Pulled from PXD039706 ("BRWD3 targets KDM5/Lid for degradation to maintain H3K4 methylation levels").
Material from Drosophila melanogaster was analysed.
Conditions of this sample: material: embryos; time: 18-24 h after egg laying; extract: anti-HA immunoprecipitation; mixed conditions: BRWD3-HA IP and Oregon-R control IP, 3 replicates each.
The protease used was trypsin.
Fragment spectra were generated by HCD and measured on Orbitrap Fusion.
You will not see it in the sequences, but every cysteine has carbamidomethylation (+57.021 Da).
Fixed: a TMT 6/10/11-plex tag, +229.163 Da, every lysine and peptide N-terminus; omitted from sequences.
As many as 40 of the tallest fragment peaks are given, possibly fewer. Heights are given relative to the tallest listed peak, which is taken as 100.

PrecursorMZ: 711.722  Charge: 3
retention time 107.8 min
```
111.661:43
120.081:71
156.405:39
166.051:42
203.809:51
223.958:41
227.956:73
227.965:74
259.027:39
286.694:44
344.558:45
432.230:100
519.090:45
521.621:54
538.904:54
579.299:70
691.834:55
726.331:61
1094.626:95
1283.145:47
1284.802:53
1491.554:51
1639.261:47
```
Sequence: SDFM(+15.99)TVLSDLQHILIR [90%]
Elemental formula: C92[13C]4H158N23[15N]O28S | Bonds covered: 4 of 15 | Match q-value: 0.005 | Protein: Terribly reduced optic lobes, isoform BD (trol, A0ACD4DAU3) | Taxon: Drosophila melanogaster | Precursor neutral mass: 2132.144 Da | Stretches of unproven order: S1-D2, T5-L7, S8-R16
Assignments:
ion	m/z
y9+	1094.63
b2+	432.23
b3+	579.30
b4+	726.33
imm(F)	120.08